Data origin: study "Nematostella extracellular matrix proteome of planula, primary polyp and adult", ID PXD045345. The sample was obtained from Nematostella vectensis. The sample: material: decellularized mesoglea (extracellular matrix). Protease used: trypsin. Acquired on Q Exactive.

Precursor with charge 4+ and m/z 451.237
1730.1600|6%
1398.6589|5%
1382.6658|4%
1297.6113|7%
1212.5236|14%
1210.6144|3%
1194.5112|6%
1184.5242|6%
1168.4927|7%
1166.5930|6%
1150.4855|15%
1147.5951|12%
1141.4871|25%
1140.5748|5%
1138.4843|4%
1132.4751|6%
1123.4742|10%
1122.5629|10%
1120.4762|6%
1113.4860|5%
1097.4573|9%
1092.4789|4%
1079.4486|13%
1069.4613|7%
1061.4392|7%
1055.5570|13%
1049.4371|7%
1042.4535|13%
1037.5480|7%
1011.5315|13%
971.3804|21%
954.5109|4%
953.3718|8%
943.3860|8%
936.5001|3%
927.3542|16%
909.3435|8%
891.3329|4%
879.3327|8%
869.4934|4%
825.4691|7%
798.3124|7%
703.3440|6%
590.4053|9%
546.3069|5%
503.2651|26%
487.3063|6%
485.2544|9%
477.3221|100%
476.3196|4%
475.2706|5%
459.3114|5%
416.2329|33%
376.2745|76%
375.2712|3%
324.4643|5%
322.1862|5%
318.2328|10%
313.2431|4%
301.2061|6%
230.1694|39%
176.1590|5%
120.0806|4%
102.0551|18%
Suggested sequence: (+229.16)-ADSAETEVAALTK(+229.16) and a calcium ion in place of two protons (+37.947 Da), position not fixed by the fragments
Certainty: good
From protein: Tropomyosin (NEMVEDRAFT_v1g237239, Q6S5G5)
Observed mass: 1800.919 Da
Assignments:
imm E 102.0551
intact tag 230.1694
b(1) 301.2061
y(1) 376.2745
b(2) 416.2329
y(2)-H2O 459.3114
a(3) 475.2706
y(2) 477.3221
b(3)-H2O 485.2544
b(3) 503.2651
y(3) 590.4053
b(5) 703.3440
a(7) 943.3860
b(7)-H2O 953.3718
b(7) 971.3804
a(9) 1113.4860
b(9)-H2O 1123.4742
b(9) 1141.4871
a(10) 1184.5242
b(10)-H2O 1194.5112
y(9)-H2O 1210.6144
b(10) 1212.5236